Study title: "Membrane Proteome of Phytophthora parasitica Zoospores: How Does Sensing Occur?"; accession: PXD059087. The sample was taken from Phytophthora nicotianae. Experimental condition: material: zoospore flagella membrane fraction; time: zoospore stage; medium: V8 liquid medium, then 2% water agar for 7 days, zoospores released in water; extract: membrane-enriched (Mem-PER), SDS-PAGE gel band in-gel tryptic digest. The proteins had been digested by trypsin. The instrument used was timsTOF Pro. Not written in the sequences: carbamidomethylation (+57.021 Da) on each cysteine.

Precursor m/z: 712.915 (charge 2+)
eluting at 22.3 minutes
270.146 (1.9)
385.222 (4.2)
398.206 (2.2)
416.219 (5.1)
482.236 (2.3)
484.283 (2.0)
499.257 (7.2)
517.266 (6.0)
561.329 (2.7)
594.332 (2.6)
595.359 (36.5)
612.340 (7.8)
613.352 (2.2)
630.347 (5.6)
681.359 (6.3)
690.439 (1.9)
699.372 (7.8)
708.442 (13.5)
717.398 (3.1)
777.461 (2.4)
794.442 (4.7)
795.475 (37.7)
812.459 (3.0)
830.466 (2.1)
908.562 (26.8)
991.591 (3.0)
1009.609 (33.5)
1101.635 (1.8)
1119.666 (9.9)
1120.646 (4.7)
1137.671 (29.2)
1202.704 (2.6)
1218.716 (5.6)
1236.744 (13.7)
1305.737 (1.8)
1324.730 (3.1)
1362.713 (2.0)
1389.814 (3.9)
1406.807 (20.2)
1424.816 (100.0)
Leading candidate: TSVQTLSIPITHK, 99%
Modified residues: none | Backbone bonds with an ion: 8 of 12 | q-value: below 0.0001 | Precursor neutral mass: 1423.815 Da | Stretches of unproven order: T1-S2, P9-I10, T11-K13
Annotated peaks:
270.146 (1.9) = b3-18
385.222 (4.2) = y3
398.206 (2.2) = b4-18
416.219 (5.1) = b4
482.236 (2.3) = unknown
484.283 (2.0) = unknown
499.257 (7.2) = b5-18
517.266 (6.0) = b5
561.329 (2.7) = unknown
594.332 (2.6) = unknown
595.359 (36.5) = y5
612.340 (7.8) = b6-18
613.352 (2.2) = unknown
630.347 (5.6) = b6
681.359 (6.3) = unknown
690.439 (1.9) = y6-18
699.372 (7.8) = b7-18
708.442 (13.5) = y6
717.398 (3.1) = unknown
777.461 (2.4) = y7-18
794.442 (4.7) = unknown
795.475 (37.7) = y7
812.459 (3.0) = b8-18
830.466 (2.1) = b8
908.562 (26.8) = y8
991.591 (3.0) = y9-18
1009.609 (33.5) = y9
1101.635 (1.8) = unknown
1119.666 (9.9) = y10-18
1120.646 (4.7) = y10-17
1137.671 (29.2) = y10
1202.704 (2.6) = unknown
1218.716 (5.6) = y11-18
1236.744 (13.7) = y11
1305.737 (1.8) = unknown
1324.730 (3.1) = unknown
1362.713 (2.0) = unknown
1389.814 (3.9) = unknown
1406.807 (20.2) = unknown
1424.816 (100.0) = precursor